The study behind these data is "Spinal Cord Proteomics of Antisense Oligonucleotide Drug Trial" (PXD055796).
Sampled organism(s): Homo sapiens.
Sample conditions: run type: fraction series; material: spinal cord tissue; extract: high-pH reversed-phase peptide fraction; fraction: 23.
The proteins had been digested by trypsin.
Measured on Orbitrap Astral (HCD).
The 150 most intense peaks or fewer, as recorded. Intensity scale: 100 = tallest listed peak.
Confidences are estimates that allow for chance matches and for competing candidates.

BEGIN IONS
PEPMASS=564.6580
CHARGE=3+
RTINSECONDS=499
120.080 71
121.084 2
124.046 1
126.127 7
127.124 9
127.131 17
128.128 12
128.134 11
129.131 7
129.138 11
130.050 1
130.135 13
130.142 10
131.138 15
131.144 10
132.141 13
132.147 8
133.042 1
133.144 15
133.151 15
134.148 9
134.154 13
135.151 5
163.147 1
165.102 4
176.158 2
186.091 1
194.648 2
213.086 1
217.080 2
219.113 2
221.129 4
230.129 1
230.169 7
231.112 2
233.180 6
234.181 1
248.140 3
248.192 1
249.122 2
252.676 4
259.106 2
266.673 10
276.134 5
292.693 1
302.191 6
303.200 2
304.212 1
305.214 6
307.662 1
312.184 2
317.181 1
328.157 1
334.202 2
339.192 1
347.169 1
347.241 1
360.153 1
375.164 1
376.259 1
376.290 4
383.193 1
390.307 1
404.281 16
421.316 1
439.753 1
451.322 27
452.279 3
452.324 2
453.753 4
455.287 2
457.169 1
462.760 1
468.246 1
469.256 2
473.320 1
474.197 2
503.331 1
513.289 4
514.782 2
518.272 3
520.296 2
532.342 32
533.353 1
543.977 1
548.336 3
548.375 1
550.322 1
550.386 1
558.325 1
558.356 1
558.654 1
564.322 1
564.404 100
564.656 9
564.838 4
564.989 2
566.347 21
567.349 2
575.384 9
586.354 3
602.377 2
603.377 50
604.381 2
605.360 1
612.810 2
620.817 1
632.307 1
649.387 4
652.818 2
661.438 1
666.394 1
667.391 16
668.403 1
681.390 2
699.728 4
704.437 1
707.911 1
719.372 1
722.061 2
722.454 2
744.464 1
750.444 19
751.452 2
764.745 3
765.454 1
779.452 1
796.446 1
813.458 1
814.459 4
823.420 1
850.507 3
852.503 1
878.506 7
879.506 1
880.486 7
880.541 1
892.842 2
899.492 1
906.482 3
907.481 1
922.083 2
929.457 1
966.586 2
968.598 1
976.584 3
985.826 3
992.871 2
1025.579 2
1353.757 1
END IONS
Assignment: [+304.2071]-VQAFQFTDK[+304.2071], very strong, 99%
Mods: a TMTpro tag on the N-terminus and a TMTpro tag on K9; Chemical formula: C66[13C]14H124N14[15N]4O21; Matched intensity: 66%; Backbone bonds with an ion: 8 of 8; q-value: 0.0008; Protein: Peroxiredoxin-1 (PRDX1, Q06830); Residues: 160-168; Measured neutral mass: 1690.952 Da; Cleavage: one end was not made by the enzyme; Order not fixed by the main ion series: none
Ion assignments: 451.322 y1, 566.347 y2, 667.391 y3, 334.202 y3(2+), 814.459 y4, 404.281 b1, 532.342 b2, 603.377 b3, 750.444 b4, 878.506 b5, 1025.579 b6, 548.336 y2-H2O, 649.387 y3-H2O, 796.446 y4-H2O, 462.760 y5-H2O(2+), 586.354 b3-NH3, 376.290 a1, 575.384 a3, 722.454 a4, 850.507 a5, 564.656 prec(3+), 217.080 TD internal, 219.113 AF internal, 221.129 FT-CO internal, 231.112 FT-H2O internal, 248.140 FQ-CO internal, 249.122 FT internal, 276.134 FQ internal, 347.169 QAF internal, 120.080 Imm-F, 305.214 cleaved tag, 126.127 reporter, 127.124 reporter, 127.131 reporter, 128.128 reporter, 128.134 reporter, 129.131 reporter, 129.138 reporter, 130.135 reporter, 130.142 reporter, 131.138 reporter, 131.144 reporter, 132.141 reporter, 132.147 reporter, 133.144 reporter, 133.151 reporter, 134.148 reporter, 134.154 reporter, 135.151 reporter, 121.084 Imm-F+i, 452.324 y1+i, 564.989 prec(3+)+i, 567.349 y2+i, 604.381 b3+i, 751.452 b4+i, 879.506 b5+i